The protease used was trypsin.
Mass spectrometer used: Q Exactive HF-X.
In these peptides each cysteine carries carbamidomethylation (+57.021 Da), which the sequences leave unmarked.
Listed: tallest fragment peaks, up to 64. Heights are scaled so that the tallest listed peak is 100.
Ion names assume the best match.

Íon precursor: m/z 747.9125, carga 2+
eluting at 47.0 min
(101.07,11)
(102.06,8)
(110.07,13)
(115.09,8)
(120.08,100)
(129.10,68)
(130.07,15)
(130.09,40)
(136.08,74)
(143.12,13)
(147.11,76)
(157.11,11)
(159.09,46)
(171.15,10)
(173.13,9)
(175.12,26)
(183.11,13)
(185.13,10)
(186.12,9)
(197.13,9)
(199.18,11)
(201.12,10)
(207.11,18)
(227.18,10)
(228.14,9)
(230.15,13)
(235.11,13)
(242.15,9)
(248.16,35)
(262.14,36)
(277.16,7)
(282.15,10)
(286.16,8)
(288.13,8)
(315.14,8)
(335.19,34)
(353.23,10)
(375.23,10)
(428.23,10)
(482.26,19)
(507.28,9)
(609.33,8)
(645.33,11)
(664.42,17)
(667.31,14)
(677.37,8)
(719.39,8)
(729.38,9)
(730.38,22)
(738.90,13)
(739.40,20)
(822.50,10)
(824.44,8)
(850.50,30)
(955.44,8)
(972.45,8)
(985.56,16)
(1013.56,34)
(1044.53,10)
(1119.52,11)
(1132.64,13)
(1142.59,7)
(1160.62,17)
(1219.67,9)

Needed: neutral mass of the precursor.
M = (m/z − 1.00728) × 2 = 1493.810 Da.

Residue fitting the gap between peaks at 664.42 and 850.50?
gap=186.08; residue=tryptophan (W); residue mass=186.08

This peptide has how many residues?
Number of residues: 12.

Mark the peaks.
147.11: y1 +K
248.16: y2 +T
335.19: y3 +S
482.26: y4 +F
645.33: y5 +Y
1142.59: y9
353.23: b3 +RPV
664.42: b6 +PLT
850.50: b7 +W
1013.56: b8 +Y
507.28: b8 2+
1160.62: b9 +F
129.10: y1-H2O
130.09: y1-NH3
230.15: y2-H2O
822.50: a7
985.56: a8
738.90: p-H2O 2+
739.40: p-NH3 2+
197.13: internal-PV
207.11: internal-FS-CO
235.11: internal-FS
288.13: internal-TW
120.08: imm(F)
136.08: imm(Y)
159.09: imm(W)

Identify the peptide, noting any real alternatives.
1) RPVPLTWYFSTK (0.99)